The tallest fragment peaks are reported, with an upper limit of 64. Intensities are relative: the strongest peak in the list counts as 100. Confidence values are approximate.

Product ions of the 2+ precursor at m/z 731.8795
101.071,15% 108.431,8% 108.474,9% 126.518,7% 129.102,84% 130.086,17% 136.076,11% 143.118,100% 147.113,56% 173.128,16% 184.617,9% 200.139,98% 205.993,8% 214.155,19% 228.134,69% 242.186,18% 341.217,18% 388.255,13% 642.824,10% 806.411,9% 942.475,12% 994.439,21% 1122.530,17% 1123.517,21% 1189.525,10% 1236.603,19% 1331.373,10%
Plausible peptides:
* NLLKDDDFNGALK 90%
Modified residues: none
Elemental formula: C64H103N17O22
Monoisotopic mass: 1461.7464 Da
Mass error: -1.3 ppm
Matched intensity: 58%
Bonds covered: 5 of 12
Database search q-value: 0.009
Taxon: Helicobacter pylori
Precursor neutral mass: 1461.744 Da
Stretches of unproven order: N1-L2, D5-N9, G10-L12
What each peak is: 200.14 (a2), 129.10 (y1-H2O), 228.13 (b2), 147.11 (y1), 994.44 (y9), 341.22 (b3), 242.19 (y2-H2O), 130.09 (y1-NH3), 1122.53 (y10), 388.26 (y4)

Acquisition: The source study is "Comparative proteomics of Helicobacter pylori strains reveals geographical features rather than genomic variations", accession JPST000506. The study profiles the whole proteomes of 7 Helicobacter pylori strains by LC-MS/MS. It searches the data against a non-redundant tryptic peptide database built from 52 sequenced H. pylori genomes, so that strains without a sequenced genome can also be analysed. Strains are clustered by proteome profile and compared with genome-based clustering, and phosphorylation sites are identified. The sample: organism: Helicobacter pylori. Digestion was done with trypsin.